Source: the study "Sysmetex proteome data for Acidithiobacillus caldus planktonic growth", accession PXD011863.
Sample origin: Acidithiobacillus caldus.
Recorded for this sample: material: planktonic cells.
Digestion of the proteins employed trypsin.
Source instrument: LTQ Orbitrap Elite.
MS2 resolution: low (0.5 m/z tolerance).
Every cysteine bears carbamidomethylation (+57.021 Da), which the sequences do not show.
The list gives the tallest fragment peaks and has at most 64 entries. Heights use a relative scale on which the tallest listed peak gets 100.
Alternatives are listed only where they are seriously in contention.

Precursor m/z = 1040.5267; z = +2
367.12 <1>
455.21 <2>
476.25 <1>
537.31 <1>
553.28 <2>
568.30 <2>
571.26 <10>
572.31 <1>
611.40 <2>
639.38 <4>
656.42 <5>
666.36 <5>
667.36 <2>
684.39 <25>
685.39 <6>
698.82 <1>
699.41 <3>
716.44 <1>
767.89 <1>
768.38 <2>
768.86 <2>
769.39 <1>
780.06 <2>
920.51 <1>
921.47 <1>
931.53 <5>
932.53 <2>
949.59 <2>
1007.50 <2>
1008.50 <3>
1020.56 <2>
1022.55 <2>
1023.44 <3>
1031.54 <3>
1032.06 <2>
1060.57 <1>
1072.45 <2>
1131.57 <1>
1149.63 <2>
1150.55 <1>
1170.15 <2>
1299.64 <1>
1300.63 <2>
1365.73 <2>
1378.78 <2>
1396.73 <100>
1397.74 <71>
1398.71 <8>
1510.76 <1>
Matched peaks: y14 (1396.73) | b6 (571.26) | b7 +I (684.39) | b11 (1020.56) | b12 +E (1149.63) | b6-H2O (553.28) | b7-H2O (666.36) | a7 (656.42) | parent-H2O^2+ (1031.54) | b6 iso1 (572.31) | b7-H2O iso1 (667.36) | b7 iso1 (685.39) | b12 iso1 (1150.55) | y14 iso1 (1397.74)
Call: ALGEEAIPPAAEPVSGDVETK
Confidence: 90%
Chemical formula: C90H146N22O34 | Calculated mass: 2079.0372 Da | Explained intensity: 77% | Backbone bonds with an ion: 4 of 20 | Source protein: Ribonuclease E (rne, A0A1E7YPE7) | Location: 587-607 | Stretches of unproven order: A1-A6, P8-A11, P13-K21